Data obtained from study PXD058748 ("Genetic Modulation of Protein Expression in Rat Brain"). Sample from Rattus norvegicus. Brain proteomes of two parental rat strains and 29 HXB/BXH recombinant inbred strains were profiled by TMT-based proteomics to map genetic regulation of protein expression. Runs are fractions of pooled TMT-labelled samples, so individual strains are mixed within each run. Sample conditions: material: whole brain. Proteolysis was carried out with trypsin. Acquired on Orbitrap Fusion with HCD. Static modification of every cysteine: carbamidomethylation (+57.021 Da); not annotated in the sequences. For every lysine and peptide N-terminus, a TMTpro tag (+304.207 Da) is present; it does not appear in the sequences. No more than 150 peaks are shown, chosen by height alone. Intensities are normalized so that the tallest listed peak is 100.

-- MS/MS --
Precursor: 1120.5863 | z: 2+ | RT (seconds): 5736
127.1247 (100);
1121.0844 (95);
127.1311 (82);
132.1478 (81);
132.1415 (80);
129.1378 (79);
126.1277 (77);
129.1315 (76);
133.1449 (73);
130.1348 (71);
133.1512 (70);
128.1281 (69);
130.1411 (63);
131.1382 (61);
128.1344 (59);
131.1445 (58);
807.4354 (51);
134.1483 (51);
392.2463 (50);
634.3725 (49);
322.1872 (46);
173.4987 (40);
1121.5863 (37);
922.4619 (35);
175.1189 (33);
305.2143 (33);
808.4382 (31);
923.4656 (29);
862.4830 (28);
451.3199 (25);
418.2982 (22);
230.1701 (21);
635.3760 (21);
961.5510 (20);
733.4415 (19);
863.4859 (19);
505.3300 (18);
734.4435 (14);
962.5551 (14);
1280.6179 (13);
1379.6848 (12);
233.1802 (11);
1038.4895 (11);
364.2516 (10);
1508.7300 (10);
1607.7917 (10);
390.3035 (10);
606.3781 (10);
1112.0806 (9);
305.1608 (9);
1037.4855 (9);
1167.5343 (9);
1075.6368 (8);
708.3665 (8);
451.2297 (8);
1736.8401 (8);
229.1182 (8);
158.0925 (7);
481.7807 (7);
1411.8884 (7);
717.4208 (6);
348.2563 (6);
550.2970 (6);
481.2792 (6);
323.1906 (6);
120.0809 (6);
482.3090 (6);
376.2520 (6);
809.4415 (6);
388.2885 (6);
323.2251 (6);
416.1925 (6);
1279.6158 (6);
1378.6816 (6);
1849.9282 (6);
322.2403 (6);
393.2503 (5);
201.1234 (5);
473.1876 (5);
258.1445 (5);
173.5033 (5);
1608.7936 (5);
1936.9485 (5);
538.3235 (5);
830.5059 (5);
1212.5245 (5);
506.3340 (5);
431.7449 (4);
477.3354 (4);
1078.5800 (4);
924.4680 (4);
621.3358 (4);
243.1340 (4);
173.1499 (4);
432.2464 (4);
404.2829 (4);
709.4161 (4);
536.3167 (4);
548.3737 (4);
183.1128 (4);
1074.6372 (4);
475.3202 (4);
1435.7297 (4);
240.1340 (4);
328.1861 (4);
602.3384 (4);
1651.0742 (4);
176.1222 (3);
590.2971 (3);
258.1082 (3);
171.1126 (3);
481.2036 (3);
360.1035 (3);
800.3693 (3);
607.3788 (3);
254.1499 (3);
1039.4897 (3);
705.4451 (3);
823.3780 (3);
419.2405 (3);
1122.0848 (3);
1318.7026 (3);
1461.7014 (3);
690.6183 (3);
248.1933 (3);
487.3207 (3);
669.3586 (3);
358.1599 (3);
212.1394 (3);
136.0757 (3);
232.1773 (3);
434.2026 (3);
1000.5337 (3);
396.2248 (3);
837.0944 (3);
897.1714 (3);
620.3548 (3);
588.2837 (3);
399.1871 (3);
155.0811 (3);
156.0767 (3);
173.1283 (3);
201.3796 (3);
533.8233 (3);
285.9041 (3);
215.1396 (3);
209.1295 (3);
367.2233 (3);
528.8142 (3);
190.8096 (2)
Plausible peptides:
* SLEVEVLEDDVSAVEFR: 99%
Modified residues: only the fixed ones
Formula: C92[13C]7H159N21[15N]2O35
Backbone bonds with an ion: 16 of 16
Protein's organism: Rattus norvegicus
Observed mass: 2239.158 Da
Residues the ladder does not order: none
Peak assignments: 175.12 = y1 | 322.19 = y2 | 451.23 = y3 | 550.30 = y4 | 621.34 = y5 | 708.37 = y6 | 807.44 = y7 | 922.46 = y8 | 1037.49 = y9 | 1279.62 = y11 | 1378.68 = y12 | 392.25 = b1 | 505.33 = b2 | 634.37 = b3 | 733.44 = b4 | 862.48 = b5 | 961.55 = b6 | 1074.64 = b7 | 1318.70 = b9 | 158.09 = y1-NH3 | 305.16 = y2-NH3 | 434.20 = y3-NH3 | 487.32 = b2-H2O | 364.25 = a1 | 477.34 = a2 | 606.38 = a3 | 705.45 = a4 | 171.11 = internal AV | 201.12 = internal EV-CO | 215.14 = internal LE-CO | 229.12 = internal EV | 240.13 = internal VSA-H2O | 243.13 = internal LE | 258.14 = internal VSA | 328.19 = internal VEV | 358.16 = internal EVE | 360.10 = internal EDD | 473.19 = internal LEDD | 120.08 = Imm-F | 305.21 = cleaved tag | 126.13 = tag reporter | 127.12 = tag reporter | 127.13 = tag reporter | 128.13 = tag reporter | 128.13 = tag reporter | 129.13 = tag reporter | 129.14 = tag reporter | 130.13 = tag reporter | 130.14 = tag reporter | 131.14 = tag reporter | 131.14 = tag reporter | 132.14 = tag reporter | 132.15 = tag reporter | 133.14 = tag reporter | 133.15 = tag reporter | 134.15 = tag reporter | 176.12 = y1 M+1 | 323.19 = y2 M+1 | 393.25 = b1 M+1 | 506.33 = b2 M+1 | 607.38 = a3 M+1 | 635.38 = b3 M+1 | 734.44 = b4 M+1 | 808.44 = y7 M+1 | 809.44 = y7 M+2 | 863.49 = b5 M+1 | 923.47 = y8 M+1 | 924.47 = y8 M+2 | 962.56 = b6 M+1 | 1038.49 = y9 M+1 | 1039.49 = y9 M+2